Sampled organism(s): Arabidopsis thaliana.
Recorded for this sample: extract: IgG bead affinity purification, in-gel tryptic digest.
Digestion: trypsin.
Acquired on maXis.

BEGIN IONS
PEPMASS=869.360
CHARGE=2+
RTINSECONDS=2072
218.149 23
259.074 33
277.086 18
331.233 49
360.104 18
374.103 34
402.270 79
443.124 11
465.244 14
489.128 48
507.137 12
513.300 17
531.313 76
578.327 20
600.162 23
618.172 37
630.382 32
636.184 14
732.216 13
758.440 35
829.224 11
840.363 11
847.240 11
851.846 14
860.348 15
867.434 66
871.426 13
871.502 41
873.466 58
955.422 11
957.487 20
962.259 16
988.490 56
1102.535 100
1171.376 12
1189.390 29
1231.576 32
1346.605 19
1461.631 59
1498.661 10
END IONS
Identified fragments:
ion	m/z
y10	1102.535
y4	402.270
y5	531.313
y13	1461.631
y8	873.466
y9	988.490
y3	331.233
b4-H2O	489.128
b5-H2O	618.172
y7	758.440
b3-H2O	374.103
b2-H2O	259.074
y6	630.382
y11	1231.576
b10-H2O	1189.390
y2	218.149
y12	1346.605
b2	277.086
int(DDE)	360.104
y5-H2O	513.300
b8-H2O	962.259
precursor-H2O 2+	860.348
b5	636.184
b6-H2O	732.216
b4	507.137
b7-H2O	847.240
Peptide candidates:
1. EM(ox)DDENDDQVEALAK - 99%
PTMs: oxidation on M2; Molecular formula: C68H108N18O33S; Intensity explained: 77%; Bond coverage: 12 of 14; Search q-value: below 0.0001; Observed mass: 1736.705 Da; Order not fixed by the main ion series: E1-M2, A14-K15